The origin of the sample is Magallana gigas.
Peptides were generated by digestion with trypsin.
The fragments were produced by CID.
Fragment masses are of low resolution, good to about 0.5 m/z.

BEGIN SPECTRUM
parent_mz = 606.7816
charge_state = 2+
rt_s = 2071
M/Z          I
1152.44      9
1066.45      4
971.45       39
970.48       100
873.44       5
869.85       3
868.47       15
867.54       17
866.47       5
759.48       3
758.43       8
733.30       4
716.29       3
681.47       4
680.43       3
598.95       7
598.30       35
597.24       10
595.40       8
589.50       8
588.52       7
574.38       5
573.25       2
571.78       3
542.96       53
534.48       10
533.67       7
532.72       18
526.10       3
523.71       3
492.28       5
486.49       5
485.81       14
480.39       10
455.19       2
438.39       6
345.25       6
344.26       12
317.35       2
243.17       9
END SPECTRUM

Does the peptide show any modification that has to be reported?
No, none.

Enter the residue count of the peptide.
The peptide is 11 residues long.

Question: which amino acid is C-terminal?
It is lysine (K).

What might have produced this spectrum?
1. AGNPDYDYGLK: 0.99

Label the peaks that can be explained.
243.17 -> b3, 317.35 -> y3, 455.19 -> b5, 480.39 -> y4, 485.81 -> y8^2, 542.96 -> y9^2, 595.40 -> y5, 716.29 -> b7-NH3, 733.30 -> b7, 758.43 -> y6, 759.48 -> y6 13C, 873.44 -> y7, 970.48 -> y8, 971.45 -> y8 13C, 1066.45 -> b10

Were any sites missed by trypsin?
None present.